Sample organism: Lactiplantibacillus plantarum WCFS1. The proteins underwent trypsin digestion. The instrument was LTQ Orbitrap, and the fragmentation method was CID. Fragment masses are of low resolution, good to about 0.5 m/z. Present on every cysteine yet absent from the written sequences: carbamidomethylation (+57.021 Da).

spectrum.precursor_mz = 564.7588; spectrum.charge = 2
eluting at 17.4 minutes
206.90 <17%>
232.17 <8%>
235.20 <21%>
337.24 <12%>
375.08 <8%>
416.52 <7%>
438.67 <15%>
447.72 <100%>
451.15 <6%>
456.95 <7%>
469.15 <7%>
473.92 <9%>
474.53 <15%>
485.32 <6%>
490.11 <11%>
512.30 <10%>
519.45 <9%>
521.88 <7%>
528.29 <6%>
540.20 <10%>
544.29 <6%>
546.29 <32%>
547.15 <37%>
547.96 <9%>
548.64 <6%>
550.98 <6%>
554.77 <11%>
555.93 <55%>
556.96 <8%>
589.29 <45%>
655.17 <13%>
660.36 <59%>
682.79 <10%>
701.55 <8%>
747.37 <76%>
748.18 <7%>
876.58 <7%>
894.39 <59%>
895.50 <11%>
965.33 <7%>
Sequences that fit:
  YAFSADNQGR (prob. 99%)
PTMs: none; Theoretical neutral mass: 1127.4996 Da; Mass error: +3.1 ppm; Intensity explained: 70%; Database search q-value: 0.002; Source protein: Prophage P1 protein 2, mitogenic factor, cell surface lipoprotein (lp_0625, F9UL89); Position in protein: 112-121; Protein's organism: Lactiplantibacillus plantarum; Measured neutral mass: 1127.503 Da; Order not fixed by the main ion series: N7-Q8, G9-R10
Peak assignments: 206.90 [a2] | 232.17 [y2] | 235.20 [b2] | 447.72 [y8^2] | 451.15 [b4-H2O] | 469.15 [b4] | 474.53 [y9-H2O^2 or y4] | 512.30 [a5] | 540.20 [b5] | 555.93 [prec-H2O^2] | 589.29 [y5] | 655.17 [b6] | 660.36 [y6] | 747.37 [y7] | 748.18 [y7+i] | 876.58 [y8-H2O] | 894.39 [y8] | 895.50 [y8+i] | 965.33 [y9]